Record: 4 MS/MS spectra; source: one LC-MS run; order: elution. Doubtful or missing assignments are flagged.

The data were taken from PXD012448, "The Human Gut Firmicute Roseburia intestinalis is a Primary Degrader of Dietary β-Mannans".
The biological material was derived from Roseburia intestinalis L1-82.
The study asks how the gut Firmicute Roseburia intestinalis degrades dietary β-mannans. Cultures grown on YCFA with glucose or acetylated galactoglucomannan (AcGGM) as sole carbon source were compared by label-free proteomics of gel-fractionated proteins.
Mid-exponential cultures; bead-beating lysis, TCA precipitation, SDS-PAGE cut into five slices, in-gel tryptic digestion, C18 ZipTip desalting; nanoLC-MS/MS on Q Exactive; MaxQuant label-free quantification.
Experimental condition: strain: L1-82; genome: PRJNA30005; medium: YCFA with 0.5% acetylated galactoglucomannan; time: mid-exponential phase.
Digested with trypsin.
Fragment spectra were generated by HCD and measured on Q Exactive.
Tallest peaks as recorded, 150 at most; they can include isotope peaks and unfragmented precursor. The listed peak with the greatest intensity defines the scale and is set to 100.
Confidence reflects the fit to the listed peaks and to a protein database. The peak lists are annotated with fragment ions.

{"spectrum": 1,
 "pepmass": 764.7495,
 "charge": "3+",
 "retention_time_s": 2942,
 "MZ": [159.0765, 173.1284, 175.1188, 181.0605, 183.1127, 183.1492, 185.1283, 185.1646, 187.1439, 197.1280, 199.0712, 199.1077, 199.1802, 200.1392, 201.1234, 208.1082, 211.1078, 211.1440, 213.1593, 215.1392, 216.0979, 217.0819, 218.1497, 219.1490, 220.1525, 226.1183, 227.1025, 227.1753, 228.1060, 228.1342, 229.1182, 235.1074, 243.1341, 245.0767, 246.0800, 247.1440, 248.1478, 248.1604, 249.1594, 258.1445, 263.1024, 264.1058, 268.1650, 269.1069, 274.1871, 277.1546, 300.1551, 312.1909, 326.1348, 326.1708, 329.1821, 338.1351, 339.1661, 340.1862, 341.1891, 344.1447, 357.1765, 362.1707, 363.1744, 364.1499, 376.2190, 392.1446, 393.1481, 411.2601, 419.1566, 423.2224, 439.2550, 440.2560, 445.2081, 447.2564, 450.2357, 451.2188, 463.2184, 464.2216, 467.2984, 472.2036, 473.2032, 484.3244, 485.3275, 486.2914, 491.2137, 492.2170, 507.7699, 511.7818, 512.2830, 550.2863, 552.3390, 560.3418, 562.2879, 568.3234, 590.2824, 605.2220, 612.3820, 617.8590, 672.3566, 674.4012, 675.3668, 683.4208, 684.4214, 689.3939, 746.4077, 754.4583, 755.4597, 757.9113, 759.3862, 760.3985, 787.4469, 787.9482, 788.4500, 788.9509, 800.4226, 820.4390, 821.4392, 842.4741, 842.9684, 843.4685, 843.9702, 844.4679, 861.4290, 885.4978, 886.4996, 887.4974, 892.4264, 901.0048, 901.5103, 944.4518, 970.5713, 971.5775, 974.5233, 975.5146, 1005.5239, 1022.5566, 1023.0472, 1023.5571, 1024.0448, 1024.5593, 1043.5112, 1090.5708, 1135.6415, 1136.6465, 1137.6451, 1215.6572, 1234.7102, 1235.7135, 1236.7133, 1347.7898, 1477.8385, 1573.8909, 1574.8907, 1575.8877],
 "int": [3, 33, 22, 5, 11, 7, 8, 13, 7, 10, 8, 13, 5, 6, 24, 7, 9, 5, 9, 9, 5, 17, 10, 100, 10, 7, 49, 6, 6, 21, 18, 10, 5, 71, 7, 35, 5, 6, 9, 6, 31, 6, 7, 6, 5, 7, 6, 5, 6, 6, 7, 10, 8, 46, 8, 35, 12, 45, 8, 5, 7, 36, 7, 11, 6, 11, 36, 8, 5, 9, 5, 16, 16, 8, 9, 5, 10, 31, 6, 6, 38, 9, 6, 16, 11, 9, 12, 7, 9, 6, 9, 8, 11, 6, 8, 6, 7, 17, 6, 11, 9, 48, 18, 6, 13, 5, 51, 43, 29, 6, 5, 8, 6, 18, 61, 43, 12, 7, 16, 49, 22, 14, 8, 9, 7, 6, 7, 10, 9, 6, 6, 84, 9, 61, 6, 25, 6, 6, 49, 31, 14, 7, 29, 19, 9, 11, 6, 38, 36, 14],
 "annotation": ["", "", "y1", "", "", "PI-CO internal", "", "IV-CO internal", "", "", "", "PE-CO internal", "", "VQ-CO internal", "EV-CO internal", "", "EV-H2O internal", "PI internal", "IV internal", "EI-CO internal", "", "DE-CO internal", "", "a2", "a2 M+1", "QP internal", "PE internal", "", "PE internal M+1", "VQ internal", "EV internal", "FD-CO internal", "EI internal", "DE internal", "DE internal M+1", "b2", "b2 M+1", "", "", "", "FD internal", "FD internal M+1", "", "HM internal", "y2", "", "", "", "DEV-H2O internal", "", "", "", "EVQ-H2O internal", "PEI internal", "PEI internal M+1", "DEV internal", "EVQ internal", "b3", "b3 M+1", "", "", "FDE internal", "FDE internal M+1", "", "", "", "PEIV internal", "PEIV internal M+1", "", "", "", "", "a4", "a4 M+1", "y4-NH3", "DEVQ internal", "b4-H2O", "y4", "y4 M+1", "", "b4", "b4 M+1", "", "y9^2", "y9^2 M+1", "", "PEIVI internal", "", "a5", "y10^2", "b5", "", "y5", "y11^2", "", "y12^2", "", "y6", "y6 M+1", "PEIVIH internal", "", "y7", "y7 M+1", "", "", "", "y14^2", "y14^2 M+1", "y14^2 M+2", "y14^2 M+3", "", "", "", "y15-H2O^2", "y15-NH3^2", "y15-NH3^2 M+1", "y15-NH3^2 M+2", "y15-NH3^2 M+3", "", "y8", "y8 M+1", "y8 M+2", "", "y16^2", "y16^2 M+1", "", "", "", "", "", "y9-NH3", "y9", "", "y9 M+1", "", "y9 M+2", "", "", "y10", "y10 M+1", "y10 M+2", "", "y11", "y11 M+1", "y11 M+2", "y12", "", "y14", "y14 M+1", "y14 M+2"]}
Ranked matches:
1) VFDEVQPEIVIHMAAQPIVR as its M+1 isotope | 99%
Theoretical neutral mass: 2290.2144 Da
Taxon: Roseburia intestinalis
Observed mass: 2291.227 Da (M+1 peak)
Stretches of unproven order: V1-F2, P7-E8, P17-I18

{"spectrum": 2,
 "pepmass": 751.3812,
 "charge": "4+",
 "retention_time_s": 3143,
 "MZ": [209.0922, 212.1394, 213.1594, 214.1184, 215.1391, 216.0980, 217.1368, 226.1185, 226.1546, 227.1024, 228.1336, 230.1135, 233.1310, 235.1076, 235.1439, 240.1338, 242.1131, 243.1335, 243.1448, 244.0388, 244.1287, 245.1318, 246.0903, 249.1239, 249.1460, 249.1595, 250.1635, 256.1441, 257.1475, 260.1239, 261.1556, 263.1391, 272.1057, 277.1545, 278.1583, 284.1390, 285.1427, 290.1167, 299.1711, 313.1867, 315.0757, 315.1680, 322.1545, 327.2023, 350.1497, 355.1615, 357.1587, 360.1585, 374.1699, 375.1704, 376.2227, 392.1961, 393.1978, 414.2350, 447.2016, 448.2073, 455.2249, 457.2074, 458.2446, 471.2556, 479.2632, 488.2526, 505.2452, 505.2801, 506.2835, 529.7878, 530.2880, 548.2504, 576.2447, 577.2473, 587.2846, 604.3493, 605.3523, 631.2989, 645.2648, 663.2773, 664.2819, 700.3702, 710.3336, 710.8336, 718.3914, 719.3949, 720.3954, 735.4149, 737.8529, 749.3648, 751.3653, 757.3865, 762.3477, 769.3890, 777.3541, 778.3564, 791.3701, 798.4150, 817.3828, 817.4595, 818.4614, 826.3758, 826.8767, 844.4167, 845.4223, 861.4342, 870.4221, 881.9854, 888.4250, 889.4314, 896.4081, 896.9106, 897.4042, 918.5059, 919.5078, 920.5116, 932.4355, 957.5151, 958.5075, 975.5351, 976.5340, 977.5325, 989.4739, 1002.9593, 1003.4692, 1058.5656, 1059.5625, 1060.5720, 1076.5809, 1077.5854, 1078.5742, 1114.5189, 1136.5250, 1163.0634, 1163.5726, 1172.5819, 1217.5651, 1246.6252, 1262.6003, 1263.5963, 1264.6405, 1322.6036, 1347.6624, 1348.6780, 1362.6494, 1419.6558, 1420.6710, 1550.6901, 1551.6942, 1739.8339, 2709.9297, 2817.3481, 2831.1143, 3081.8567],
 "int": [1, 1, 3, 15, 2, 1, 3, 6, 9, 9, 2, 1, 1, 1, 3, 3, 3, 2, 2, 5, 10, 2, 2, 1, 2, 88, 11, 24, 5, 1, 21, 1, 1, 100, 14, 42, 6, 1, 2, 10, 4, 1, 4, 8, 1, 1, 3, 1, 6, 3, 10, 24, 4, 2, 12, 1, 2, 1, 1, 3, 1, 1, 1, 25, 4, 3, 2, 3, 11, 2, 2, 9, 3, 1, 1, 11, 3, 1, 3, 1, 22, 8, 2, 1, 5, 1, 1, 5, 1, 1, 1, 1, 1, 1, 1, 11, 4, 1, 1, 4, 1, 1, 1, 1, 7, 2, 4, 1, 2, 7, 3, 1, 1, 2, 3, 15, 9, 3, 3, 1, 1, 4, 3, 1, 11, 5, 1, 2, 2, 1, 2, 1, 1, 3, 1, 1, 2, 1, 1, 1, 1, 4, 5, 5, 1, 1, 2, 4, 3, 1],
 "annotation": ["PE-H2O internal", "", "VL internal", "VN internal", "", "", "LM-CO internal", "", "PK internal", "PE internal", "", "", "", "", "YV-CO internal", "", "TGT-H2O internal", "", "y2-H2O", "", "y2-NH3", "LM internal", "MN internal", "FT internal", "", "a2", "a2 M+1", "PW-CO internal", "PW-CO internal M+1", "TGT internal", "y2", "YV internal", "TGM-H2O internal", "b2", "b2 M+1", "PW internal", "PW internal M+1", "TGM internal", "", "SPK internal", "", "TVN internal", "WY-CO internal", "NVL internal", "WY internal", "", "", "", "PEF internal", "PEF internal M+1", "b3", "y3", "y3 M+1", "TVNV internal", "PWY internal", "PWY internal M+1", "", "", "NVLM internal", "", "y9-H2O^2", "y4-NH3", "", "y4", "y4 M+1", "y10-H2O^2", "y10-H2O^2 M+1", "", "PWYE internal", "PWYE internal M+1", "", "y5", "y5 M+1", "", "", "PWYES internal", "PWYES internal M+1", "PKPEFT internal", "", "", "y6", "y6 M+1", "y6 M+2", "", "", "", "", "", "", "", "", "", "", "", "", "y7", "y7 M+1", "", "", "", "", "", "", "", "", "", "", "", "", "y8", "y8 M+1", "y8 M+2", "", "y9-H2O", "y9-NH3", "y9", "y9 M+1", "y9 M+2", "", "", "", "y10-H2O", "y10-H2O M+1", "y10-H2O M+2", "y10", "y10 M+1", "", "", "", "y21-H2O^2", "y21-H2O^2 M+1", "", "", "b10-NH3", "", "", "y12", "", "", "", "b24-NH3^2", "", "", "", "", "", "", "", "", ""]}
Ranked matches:
1) LYVPWYESPKPEFTGMTGTVNVLMNK as its M+1 isotope | 90%
Theoretical neutral mass: 3000.4765 Da
Taxon: Roseburia intestinalis
Observed mass: 3001.496 Da (M+1 peak)
Stretches of unproven order: L1-Y2, P4-T14, G15-M16, N25-K26

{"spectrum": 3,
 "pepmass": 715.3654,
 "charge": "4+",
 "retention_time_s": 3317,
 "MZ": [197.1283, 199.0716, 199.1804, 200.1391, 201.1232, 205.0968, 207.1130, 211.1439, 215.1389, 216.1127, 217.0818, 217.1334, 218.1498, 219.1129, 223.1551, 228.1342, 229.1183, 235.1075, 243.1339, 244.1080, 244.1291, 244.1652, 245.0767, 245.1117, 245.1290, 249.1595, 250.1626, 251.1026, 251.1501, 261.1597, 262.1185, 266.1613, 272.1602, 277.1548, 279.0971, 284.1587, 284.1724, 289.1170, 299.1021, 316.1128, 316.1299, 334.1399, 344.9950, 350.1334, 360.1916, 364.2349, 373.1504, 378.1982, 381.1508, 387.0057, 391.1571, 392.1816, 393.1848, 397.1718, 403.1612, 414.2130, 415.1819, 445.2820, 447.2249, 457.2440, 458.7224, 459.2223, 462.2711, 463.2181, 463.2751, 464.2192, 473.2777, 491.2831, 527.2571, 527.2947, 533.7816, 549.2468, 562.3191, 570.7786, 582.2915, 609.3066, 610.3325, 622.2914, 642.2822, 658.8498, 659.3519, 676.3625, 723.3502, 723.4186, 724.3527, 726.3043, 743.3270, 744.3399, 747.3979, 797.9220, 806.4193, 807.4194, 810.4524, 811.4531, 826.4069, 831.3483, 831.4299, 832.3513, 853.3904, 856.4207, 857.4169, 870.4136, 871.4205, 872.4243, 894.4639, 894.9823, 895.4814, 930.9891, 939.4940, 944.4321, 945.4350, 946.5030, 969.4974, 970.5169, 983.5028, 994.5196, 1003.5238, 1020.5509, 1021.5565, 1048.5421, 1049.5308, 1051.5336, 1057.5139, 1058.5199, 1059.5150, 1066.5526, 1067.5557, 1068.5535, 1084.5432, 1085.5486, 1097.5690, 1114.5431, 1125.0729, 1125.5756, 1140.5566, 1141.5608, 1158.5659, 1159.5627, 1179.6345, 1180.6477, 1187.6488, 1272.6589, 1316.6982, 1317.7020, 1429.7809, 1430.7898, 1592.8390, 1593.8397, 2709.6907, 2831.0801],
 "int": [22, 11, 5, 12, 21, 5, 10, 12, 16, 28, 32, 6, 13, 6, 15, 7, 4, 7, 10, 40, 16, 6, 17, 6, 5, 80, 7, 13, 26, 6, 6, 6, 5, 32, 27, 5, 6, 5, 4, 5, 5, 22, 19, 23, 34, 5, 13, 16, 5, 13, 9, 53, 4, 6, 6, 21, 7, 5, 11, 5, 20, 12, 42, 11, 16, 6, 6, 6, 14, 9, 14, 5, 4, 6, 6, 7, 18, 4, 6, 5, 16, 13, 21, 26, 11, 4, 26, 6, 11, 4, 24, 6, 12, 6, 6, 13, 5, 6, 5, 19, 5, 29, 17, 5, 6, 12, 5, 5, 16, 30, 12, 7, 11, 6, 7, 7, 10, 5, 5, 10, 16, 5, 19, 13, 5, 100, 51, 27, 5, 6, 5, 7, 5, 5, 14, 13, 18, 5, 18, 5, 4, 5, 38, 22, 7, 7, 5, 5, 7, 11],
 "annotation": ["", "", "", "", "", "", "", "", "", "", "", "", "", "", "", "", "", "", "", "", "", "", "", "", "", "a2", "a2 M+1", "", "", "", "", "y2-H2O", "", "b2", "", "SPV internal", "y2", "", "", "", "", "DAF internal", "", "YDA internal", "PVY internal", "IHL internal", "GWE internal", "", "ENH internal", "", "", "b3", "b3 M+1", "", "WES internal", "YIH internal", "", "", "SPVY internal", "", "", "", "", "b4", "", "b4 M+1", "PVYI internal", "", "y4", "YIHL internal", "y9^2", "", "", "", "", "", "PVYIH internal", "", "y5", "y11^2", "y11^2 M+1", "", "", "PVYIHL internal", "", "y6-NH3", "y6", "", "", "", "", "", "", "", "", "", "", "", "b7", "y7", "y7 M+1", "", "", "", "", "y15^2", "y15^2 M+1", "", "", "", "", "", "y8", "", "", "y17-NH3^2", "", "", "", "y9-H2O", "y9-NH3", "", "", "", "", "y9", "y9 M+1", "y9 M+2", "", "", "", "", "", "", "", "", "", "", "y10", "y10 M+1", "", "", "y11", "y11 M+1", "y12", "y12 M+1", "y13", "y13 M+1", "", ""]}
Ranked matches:
1) LYDAFGWESPVYIHLPLITDENHK as its M+1 isotope | 99%
Theoretical neutral mass: 2856.4123 Da
Taxon: Roseburia intestinalis
Observed mass: 2857.432 Da (M+1 peak)
Stretches of unproven order: L1-Y2, F5-W7, E8-S9, P10-V11, E21-N22, H23-K24

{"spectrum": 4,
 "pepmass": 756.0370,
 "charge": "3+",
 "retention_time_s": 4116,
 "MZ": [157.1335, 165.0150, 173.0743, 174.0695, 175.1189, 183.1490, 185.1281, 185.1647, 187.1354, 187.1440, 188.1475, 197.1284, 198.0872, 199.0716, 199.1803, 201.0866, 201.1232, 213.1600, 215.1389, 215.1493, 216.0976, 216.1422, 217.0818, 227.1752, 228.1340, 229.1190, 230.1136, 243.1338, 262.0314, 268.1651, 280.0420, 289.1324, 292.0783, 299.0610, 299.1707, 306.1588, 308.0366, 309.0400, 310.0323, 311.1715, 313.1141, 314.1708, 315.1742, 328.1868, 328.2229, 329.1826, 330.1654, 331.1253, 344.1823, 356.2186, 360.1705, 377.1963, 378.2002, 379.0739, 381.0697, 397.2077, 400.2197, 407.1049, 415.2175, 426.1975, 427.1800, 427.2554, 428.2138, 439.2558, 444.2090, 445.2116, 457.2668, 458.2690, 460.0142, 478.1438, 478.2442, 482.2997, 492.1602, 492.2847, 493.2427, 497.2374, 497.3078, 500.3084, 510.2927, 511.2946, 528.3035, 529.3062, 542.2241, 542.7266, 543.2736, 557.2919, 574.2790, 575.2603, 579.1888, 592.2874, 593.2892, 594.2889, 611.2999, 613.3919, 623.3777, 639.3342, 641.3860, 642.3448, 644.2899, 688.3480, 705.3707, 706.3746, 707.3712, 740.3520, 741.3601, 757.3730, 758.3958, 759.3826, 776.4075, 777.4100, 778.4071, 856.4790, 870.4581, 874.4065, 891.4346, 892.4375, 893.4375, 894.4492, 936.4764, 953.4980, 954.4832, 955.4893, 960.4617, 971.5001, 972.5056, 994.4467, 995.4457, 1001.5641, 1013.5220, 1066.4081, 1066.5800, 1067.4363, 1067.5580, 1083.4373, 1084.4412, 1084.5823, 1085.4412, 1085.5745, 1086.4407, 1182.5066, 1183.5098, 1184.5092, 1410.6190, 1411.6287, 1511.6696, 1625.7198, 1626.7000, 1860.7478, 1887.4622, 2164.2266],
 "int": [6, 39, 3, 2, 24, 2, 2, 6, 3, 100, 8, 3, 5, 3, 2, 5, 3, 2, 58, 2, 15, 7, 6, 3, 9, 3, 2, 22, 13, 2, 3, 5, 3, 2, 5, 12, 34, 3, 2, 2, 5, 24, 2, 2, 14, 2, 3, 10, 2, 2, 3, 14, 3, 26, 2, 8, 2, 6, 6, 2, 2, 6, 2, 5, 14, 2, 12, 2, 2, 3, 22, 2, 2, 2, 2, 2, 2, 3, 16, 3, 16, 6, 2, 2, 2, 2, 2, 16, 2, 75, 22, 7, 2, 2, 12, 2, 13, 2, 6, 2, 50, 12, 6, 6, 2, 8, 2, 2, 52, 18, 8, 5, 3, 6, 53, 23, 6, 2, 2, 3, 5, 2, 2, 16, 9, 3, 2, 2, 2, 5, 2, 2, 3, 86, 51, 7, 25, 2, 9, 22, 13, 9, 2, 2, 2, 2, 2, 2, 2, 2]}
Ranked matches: not identified
Observed mass: 2265.089 Da